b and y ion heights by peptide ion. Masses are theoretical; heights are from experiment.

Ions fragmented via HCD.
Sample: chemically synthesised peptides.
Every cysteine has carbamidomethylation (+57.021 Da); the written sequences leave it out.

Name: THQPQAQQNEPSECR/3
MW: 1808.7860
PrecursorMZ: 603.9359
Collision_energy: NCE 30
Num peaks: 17
175.119 52 y1
239.114 110 b2
324.642 222 y5^2
332.164 73 b6^2
335.150 93 y2
367.172 224 b3
396.193 46 b7^2
460.223 52 b8^2
517.244 79 b9^2
551.224 81 y4
581.765 102 b10^2
592.284 162 b5
648.277 999 y5
663.321 160 b6
791.379 155 b7
891.362 194 y7
1019.421 53 y8

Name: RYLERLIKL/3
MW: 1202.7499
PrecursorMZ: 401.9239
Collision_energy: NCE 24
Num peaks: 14
132.102 209 y1
260.197 50 y2
320.172 13 b2
321.737 24 y5^2
359.703 74 b5^2
373.281 11 y3
416.245 88 b6^2
433.256 22 b3
472.787 337 b7^2
486.365 6 y4
524.332 9 y8^2
536.835 999 b8^2
562.298 28 b4
884.593 8 y7

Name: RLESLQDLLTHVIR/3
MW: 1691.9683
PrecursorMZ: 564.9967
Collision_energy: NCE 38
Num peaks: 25
175.119 246 y1
262.669 168 y4^2
270.192 27 b2
288.203 110 y2
300.179 49 b5^2
313.193 125 y5^2
364.208 34 b6^2
369.735 49 y6^2
387.271 207 y3
399.235 82 b3
421.722 41 b7^2
426.277 18 y7^2
486.267 253 b4
524.330 355 y4
599.351 345 b5
625.378 657 y5
727.410 104 b6
738.462 367 y6
842.437 999 b7
851.546 108 y7
955.521 217 b8
966.573 131 y8
1068.605 56 b9
1094.632 35 y9
1169.652 36 b10

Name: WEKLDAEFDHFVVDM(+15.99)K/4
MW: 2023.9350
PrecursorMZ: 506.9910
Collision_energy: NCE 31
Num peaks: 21
147.113 157 y1
294.148 999 y2
316.129 55 b2
409.175 270 y3
428.197 93 y10^3
446.223 154 y7^2
503.737 110 y8^2
508.244 466 y4
557.308 40 b4
570.612 89 y14^3
577.271 281 y9^2
607.312 397 y5
613.626 83 y15^3
636.288 178 b10^2
641.792 153 y10^2
677.311 311 y11^2
734.824 324 y12^2
754.380 209 y6
759.357 203 b12^2
791.366 252 y13^2
1153.535 29 y9

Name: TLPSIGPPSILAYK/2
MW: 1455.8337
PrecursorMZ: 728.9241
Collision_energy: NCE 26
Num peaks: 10
147.113 67 y1
215.139 58 b2
381.213 43 y3
494.297 58 y4
621.858 999 y12^2
888.519 160 y8
945.540 309 y9
1058.625 81 y10
1145.656 59 y11
1242.709 139 y12

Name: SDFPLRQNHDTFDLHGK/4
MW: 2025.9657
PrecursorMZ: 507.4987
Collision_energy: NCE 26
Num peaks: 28
147.113 59 y1
171.100 16 y3^2
203.066 200 b2
204.134 77 y2
227.642 144 y4^2
285.156 11 y5^2
341.193 57 y3
350.135 23 b3
409.214 18 y7^2
454.277 72 y4
466.727 20 y8^2
489.908 15 y12^3
527.602 29 y13^3
535.257 37 y9^2
548.270 12 b9^2
559.953 792 y14^3
569.304 64 y5
605.784 14 b10^2
608.976 999 y15^3
627.627 13 b16^3
647.318 260 y16^3
656.307 20 y11^2
716.373 59 y6
787.355 138 b13^2
790.900 16 y13^2
817.420 63 y7
839.426 53 y14^2
932.447 34 y8

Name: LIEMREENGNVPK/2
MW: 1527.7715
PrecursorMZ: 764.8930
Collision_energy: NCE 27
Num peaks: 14
147.113 26 y1
227.175 58 b2
244.166 999 y2
343.234 49 y3
587.288 186 y10^2
593.780 117 b10^2
628.341 49 y6
643.314 93 b11^2
651.809 25 y11^2
901.445 27 b7
1015.488 24 b8
1186.552 140 b10
1285.620 767 b11
1302.611 20 y11